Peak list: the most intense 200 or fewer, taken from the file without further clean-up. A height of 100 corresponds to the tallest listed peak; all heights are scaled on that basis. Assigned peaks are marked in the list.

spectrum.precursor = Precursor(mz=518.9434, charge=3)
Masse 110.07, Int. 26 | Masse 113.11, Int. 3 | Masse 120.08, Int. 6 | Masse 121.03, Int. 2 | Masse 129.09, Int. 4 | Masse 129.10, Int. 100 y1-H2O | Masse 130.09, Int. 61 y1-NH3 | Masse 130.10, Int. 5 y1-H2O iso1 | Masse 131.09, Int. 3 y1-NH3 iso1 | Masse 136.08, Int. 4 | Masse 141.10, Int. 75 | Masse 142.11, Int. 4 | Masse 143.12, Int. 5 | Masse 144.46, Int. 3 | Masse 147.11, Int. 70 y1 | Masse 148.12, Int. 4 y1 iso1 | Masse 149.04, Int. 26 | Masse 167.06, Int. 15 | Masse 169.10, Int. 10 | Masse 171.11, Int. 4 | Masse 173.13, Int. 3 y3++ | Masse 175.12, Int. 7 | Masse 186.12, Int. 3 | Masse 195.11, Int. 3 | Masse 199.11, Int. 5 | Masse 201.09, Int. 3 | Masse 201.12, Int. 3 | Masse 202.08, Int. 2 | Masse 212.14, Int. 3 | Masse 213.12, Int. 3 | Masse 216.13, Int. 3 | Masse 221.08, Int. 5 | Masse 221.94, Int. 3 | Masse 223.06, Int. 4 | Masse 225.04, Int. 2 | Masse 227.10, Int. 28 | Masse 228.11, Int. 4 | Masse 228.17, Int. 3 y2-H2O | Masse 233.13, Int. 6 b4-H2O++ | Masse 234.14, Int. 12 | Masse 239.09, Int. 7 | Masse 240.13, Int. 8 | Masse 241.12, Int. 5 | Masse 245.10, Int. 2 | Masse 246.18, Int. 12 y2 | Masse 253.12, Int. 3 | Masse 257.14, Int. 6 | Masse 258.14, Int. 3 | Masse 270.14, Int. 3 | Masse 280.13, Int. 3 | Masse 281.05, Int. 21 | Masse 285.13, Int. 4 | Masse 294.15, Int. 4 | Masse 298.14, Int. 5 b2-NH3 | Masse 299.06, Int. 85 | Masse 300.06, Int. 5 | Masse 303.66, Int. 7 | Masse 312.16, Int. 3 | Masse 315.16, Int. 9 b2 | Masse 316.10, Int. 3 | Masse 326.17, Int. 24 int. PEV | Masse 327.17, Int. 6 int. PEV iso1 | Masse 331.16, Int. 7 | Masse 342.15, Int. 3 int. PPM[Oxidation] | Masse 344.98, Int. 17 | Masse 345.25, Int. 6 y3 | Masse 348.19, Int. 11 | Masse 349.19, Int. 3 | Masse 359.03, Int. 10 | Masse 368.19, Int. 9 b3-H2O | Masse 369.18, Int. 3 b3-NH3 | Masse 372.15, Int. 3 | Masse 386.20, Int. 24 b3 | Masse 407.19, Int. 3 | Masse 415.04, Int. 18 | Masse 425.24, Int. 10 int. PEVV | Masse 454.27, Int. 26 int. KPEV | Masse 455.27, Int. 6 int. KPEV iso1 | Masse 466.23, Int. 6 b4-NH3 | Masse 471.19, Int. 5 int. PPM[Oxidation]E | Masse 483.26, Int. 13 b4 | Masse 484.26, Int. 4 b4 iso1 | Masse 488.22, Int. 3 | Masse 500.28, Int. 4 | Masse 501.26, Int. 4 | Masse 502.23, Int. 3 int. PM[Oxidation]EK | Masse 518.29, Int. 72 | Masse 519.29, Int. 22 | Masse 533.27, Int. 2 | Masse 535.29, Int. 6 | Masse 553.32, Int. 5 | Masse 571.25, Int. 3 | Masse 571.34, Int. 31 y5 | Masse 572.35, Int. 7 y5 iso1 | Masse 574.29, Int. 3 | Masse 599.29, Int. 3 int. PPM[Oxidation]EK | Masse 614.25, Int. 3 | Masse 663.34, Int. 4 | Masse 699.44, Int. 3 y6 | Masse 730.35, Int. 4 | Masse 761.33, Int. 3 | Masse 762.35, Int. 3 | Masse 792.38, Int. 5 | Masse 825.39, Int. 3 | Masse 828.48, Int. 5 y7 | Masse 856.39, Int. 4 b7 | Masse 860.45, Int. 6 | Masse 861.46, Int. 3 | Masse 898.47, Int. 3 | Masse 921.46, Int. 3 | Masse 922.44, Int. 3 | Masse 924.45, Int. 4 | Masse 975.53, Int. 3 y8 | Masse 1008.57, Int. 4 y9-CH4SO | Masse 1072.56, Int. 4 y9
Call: K[Carbamidomethyl]EAPPM[Oxidation]EKPEVVK, 0.60; alternatively [Carbamidomethyl]-KEAPPM[Oxidation]EKPEVVK, 0.10
Positional isomers that this scan does not fully resolve.

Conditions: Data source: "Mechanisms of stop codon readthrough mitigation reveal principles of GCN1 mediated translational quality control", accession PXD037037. Species listed for the study: Caenorhabditis elegans and Homo sapiens. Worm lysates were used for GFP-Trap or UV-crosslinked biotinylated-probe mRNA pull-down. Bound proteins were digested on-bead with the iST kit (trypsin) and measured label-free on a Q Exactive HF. Protein digestion was performed with trypsin. Tandem mass spectra were obtained on Q Exactive HF by means of HCD fragmentation.